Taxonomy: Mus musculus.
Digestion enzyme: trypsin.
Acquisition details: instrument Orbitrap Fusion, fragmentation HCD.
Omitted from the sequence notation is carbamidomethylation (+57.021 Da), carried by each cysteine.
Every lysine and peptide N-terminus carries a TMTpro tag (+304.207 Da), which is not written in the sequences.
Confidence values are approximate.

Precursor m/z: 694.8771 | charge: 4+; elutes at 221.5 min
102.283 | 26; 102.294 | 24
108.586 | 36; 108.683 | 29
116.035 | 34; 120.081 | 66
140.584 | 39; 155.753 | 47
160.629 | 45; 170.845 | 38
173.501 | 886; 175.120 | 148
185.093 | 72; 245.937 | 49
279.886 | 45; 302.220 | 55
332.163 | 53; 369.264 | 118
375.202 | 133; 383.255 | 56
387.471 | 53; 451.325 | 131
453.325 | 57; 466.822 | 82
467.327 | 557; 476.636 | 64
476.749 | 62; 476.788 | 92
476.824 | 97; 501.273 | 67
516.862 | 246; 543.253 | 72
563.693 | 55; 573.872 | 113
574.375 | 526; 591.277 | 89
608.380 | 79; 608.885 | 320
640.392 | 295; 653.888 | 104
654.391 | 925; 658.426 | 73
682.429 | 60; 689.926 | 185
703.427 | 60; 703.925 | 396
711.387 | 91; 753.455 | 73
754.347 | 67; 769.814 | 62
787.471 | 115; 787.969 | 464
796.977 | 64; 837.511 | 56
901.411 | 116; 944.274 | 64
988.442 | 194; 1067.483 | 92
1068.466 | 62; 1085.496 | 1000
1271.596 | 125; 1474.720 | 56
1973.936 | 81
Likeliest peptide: KPVVDCVVSVPSFYTDAER
Probability: 0.99
Alternatives: none found
Modifications: only the fixed ones; Molecular formula: C112[13C]14H200N26[15N]4O37S; Monoisotopic mass: 2775.4762 Da; Backbone bonds with an ion: 15 of 18; From protein: Heat shock 70 kDa protein 4 (Hspa4, Q61316); Location: 135-153
Peak assignments: 175.120: y1; 375.202: y3; 591.277: y5; 754.347: y6; 901.411: y7; 988.442: y8; 1085.496: y9; 543.253: y9 2+; 1271.596: y11; 369.264: b1 2+; 467.327: b3 2+; 516.862: b4 2+; 574.375: b5 2+; 654.391: b6 2+; 703.925: b7 2+; 753.455: b8 2+; 796.977: b9 2+; 1067.483: y9-H2O; 1068.466: y9-NH3; 787.969: b9-H2O 2+; 837.511: b10-H2O 2+; 185.093: internal PS; 332.163: internal PSF; 120.081: F immonium